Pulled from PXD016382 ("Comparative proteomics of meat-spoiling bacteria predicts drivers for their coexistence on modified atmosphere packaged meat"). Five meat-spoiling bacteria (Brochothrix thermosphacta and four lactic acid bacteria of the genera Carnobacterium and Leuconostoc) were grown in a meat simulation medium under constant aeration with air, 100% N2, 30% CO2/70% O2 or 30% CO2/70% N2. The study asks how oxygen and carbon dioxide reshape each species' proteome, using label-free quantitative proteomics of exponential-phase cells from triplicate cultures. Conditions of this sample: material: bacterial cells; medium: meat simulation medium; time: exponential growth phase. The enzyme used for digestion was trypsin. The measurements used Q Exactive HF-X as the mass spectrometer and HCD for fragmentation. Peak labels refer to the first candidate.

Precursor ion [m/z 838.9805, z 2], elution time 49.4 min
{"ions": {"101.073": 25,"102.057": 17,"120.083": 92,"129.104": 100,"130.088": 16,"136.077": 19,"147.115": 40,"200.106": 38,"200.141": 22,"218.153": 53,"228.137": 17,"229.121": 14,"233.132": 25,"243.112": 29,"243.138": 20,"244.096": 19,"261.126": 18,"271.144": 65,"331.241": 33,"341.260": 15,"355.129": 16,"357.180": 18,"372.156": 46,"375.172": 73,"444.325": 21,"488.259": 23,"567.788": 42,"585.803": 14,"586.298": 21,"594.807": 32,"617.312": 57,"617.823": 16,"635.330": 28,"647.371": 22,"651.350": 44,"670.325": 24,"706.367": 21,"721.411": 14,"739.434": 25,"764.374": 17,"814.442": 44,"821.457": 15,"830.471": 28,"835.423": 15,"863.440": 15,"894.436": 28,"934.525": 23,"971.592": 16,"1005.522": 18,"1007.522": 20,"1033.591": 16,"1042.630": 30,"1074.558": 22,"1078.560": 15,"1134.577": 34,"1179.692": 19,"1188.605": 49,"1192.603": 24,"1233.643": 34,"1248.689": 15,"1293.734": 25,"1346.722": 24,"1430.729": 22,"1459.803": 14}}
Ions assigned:
129.10: y1-H2O
271.14: b3
218.15: y2
567.79: b11 2+
147.12: y1
200.11: b2
1134.58: b11
1233.64: b12
331.24: y3
1042.63: y10
635.33: b6
830.47: p-NH3 2+
101.07: Q immonium
739.43: y14 2+
1293.73: y12
1346.72: b13
200.14: y2-H2O
647.37: y12 2+
706.37: b7
444.33: y4
1179.69: y11
1005.52: b10
102.06: E immonium
130.09: y1-NH3
971.59: y9
835.42: b8
721.41: b14-H2O 2+
1459.80: b14
Match: AQAINHAEGIEVLLAK [99%]
Mods: none; Chemical formula: C74H125N21O23; Error: +12.4 ppm; Intensity explained: 46%; Residues whose order the peaks leave open: A1-Q2, G9-I10